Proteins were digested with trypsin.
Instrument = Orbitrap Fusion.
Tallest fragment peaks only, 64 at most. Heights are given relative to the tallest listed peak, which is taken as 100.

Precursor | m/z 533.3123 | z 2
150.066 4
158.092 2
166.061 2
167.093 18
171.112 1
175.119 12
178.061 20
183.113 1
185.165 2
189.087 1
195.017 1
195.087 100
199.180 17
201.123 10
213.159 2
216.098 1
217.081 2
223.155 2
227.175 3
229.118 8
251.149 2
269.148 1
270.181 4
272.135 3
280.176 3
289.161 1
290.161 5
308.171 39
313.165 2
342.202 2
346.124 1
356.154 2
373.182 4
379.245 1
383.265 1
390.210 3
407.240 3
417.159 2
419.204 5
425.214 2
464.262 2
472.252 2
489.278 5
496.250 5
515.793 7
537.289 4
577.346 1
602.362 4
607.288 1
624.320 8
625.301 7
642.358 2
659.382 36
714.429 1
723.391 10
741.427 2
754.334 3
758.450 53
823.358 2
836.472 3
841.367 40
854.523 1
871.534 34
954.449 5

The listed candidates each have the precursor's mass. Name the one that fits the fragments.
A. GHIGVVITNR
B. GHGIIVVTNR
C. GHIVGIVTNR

C, peptide GHIVGIVTNR.

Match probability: 0.99
Interpreted peaks: y1-17 158.092; a2 167.093; int. GI 171.112; y1 175.119; int. VT-18 183.113; int. IV-28 185.165; b2 195.087; int. VT 201.123; int. IV 213.159; int. TN 216.098; int. HI-28 223.155; int. HI 251.149; int. IVG 270.181; y2-17 272.135; a3 280.176; y2 289.161; b3-18 290.161; b3 308.171; y3-17 373.182; a4 379.245; int. IVGI 383.265; y3 390.210; b4 407.240; b5 464.262; y4-17 472.252; y4 489.278; b6 577.346; y5 602.362; y6-17 642.358; y6 659.382; y7-17 741.427; y7 758.450; y8 871.534
Likely co-fragmented peptide: IISEEAYSR (2+), giving b2 227.175; y3 425.214; y4 496.250; y6 754.334; y7 841.367; y8 954.449